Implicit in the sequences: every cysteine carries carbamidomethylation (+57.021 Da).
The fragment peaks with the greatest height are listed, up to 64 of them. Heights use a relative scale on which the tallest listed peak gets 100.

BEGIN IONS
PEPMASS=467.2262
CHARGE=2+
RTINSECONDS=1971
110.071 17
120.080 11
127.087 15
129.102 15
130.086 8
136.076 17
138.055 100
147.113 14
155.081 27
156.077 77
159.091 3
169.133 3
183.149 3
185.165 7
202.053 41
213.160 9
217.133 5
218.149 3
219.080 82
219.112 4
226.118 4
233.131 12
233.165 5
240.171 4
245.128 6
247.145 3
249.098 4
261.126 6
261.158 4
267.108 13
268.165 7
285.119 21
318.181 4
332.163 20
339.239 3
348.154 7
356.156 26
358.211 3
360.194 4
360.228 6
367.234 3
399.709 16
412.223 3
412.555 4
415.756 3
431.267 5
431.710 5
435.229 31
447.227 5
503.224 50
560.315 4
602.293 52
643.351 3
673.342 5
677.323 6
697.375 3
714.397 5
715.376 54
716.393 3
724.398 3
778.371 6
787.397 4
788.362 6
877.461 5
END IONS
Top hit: AM[Oxidation]LVFAEH, 0.99
Modified residues: oxidation on M2
Formula: C42H64N10O12S
Monoisotopic mass: 932.4426 Da
Error: -5.1 ppm
Backbone bonds with an ion: 7 of 7
Residues the ladder does not order: none
Identified fragments: 219.080 [b2], 156.077 [y1], 715.376 [y6], 602.293 [y5], 503.224 [y4], 435.229 [prec-CH4SO^2+], 155.081 [b2-CH4SO], 356.156 [y3], 285.119 [y2], 332.163 [b3], 110.071 [immonium H], 399.709 [y7-CH4SO^2+], 267.108 [y2-H2O], 233.131 [internal-M[Oxidation]L-CO], 120.080 [immonium F], 213.160 [internal-LV], 185.165 [internal-LV-CO], 348.154 [internal-FAE], 268.165 [b3-CH4SO], 360.228 [internal-LVF], 261.126 [internal-M[Oxidation]L], 431.710 [y7^2+], 431.267 [internal-LVFA], 360.194 [internal-M[Oxidation]LV], 219.112 [internal-FA], 318.181 [internal-VFA], 247.145 [internal-VF], 367.234 [b4-CH4SO]

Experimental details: Sample species: Homo sapiens. MS/MS fragmentation: HCD.